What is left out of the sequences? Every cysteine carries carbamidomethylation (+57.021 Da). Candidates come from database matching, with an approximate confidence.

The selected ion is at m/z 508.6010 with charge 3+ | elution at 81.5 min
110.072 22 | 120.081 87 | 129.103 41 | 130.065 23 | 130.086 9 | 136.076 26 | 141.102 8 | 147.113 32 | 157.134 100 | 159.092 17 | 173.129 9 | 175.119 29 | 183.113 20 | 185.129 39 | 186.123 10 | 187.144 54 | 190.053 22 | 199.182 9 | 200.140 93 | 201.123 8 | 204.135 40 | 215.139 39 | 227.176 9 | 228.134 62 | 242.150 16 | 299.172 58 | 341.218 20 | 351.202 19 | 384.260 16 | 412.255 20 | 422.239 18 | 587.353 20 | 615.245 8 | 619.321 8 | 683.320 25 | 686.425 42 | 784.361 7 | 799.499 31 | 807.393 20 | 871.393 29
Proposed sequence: ALNILQSTNM[Oxidation]AFGK
Confidence: very high, 99%
Other possibilities: none
Modifications: oxidation on M10 | Molecular formula: C66H110N18O21S | Matched intensity: 66% | Cleavages seen: 10 of 13 | Species: Homo sapiens | Measured neutral mass: 1522.781 Da | Order not fixed by the main ion series: A1-L2, L5-Q6, N9-M10
Explained peaks:
110.072 22 [unassigned] | 120.081 87 [Imm-F] | 129.103 41 [y1-H2O] | 130.065 23 [unassigned] | 130.086 9 [y1-NH3] | 136.076 26 [unassigned] | 141.102 8 [unassigned] | 147.113 32 [y1] | 157.134 100 [a2] | 159.092 17 [unassigned] | 173.129 9 [unassigned] | 175.119 29 [unassigned] | 183.113 20 [unassigned] | 185.129 39 [b2] | 186.123 10 [y2-H2O] | 187.144 54 [unassigned] | 190.053 22 [unassigned] | 199.182 9 [int. IL-CO] | 200.140 93 [int. LN-CO] | 201.123 8 [unassigned] | 204.135 40 [y2] | 215.139 39 [unassigned] | 227.176 9 [int. IL] | 228.134 62 [int. LN] | 242.150 16 [int. LQ] | 299.172 58 [b3] | 341.218 20 [int. LNI] | 351.202 19 [y3] | 384.260 16 [a4] | 412.255 20 [b4] | 422.239 18 [y4] | 587.353 20 [unassigned] | 615.245 8 [unassigned] | 619.321 8 [y6-CH4SO] | 683.320 25 [y6] | 686.425 42 [unassigned] | 784.361 7 [y7] | 799.499 31 [unassigned] | 807.393 20 [unassigned] | 871.393 29 [y8]

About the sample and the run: The analysed material came from Homo sapiens. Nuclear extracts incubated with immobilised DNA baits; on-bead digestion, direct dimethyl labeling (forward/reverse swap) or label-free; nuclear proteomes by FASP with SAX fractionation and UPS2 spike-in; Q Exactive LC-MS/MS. Experimental condition: method: label-free. Enzymatic digestion was performed using trypsin. Spectra were acquired by HCD fragmentation.